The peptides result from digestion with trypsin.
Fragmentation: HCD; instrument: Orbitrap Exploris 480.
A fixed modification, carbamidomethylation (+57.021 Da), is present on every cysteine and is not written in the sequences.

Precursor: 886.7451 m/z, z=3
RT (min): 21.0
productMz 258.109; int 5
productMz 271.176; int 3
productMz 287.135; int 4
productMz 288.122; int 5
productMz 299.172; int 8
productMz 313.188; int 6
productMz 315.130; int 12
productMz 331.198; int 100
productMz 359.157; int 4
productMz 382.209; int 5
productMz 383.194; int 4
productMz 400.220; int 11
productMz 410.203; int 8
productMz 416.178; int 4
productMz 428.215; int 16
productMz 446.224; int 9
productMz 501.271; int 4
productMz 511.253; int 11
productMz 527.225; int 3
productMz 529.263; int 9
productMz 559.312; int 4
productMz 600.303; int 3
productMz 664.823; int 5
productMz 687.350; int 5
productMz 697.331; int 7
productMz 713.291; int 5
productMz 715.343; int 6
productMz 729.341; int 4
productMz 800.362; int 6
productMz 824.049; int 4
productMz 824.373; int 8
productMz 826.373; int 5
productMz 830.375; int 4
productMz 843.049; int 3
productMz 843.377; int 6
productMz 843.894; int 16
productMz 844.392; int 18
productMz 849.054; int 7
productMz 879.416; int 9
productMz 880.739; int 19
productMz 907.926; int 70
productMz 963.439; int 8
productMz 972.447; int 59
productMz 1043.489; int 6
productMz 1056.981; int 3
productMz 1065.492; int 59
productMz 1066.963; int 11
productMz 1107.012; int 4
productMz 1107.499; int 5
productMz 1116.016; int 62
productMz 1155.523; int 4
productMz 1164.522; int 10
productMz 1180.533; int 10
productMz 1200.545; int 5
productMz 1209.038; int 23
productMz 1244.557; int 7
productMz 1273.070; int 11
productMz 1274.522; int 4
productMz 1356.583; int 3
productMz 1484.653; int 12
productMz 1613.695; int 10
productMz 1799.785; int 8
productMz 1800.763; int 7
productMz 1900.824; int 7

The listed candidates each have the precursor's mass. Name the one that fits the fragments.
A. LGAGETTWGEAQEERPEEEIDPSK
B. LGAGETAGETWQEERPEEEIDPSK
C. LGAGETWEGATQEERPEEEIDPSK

C (LGAGETWEGATQEERPEEEIDPSK). Matches among the b and y ions: 18 for A, 18 for B and 24 for C.

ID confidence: 99%
Fragment matches: 258.11 [int. QE]; 271.18 [a4]; 288.12 [int. GET]; 299.17 [b4]; 313.19 [y3-H2O]; 315.13 [int. GAGE]; 331.20 [y3]; 359.16 [int. TQE]; 400.22 [a5]; 410.20 [b5-H2O]; 428.22 [b5]; 446.22 [y4]; 501.27 [a6]; 511.25 [b6-H2O]; 529.26 [b6]; 559.31 [y5]; 600.30 [y10++]; 664.82 [y11++]; 687.35 [a7]; 697.33 [b7-H2O]; 715.34 [b7]; 729.34 [y12++]; 800.36 [y7-NH3]; 826.37 [b8-H2O]; 843.89 [y14++]; 844.39 [b8]; 849.05 [y23+++]; 879.42 [y15++]; 880.74 [p-H2O+++]; 907.93 [y16++]; 963.44 [y17-H2O++]; 972.45 [b10]; 1043.49 [y9]; 1056.98 [y18-NH3++]; 1065.49 [y18++]; 1107.01 [b20++]; 1107.50 [y19-NH3++]; 1116.02 [y19++]; 1155.52 [b21-H2O++]; 1164.52 [b21++]; 1180.53 [y20++]; 1200.55 [y21-NH3++]; 1209.04 [y21++]; 1244.56 [y22++]; 1273.07 [y23++]